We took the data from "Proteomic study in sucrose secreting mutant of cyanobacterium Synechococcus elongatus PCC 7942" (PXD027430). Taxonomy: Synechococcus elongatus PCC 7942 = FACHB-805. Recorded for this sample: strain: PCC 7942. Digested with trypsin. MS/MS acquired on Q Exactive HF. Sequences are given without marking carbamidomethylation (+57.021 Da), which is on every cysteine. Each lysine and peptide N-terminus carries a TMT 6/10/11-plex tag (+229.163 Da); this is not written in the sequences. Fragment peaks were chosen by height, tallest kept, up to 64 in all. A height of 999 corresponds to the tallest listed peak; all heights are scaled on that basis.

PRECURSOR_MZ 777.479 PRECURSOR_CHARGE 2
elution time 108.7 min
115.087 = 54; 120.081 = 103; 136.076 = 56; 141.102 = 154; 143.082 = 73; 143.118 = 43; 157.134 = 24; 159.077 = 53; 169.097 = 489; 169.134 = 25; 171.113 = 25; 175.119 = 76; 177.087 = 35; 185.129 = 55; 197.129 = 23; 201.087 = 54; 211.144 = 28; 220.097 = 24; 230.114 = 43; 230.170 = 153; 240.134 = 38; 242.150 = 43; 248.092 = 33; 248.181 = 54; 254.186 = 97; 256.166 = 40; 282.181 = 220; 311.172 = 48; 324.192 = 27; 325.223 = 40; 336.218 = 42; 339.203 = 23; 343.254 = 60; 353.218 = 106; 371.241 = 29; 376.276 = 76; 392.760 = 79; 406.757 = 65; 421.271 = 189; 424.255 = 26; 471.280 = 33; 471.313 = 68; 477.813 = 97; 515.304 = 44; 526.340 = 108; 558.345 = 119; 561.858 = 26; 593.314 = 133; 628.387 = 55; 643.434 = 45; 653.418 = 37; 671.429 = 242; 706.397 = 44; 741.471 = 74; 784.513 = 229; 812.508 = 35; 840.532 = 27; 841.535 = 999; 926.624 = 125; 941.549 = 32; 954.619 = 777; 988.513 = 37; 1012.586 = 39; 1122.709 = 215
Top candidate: LQSLLGLPAIAAAS
Probability: 99%
Modified residues: only the fixed ones
Chemical formula: C68[13C]4H125N16[15N]O20
Theoretical neutral mass: 1552.9391 Da
Share of listed intensity explained: 69%
Cleavages seen: 9 of 13
From protein: DRTGG domain-containing protein (Synpcc7942_0863, Q31PX6)
Position in protein: 380-393
Annotation:
115.087 internal AA-CO
141.102 internal PA-CO
143.082 internal AA
143.118 internal LG-CO
157.134 internal AI-CO
159.077 y2-H2O
169.097 internal PA
171.113 internal LG
177.087 y2
185.129 internal AI
211.144 internal LP
230.114 y3-H2O
230.170 tag ion
256.166 internal AIA
282.181 internal LPA
339.203 internal GLPA
343.254 b1
353.218 internal PAIA
424.255 internal PAIAA
471.313 b2
558.345 b3
643.434 a4
653.418 b4-H2O
671.429 b4
784.513 b5
841.535 b6
926.624 a7
954.619 b7
1122.709 b9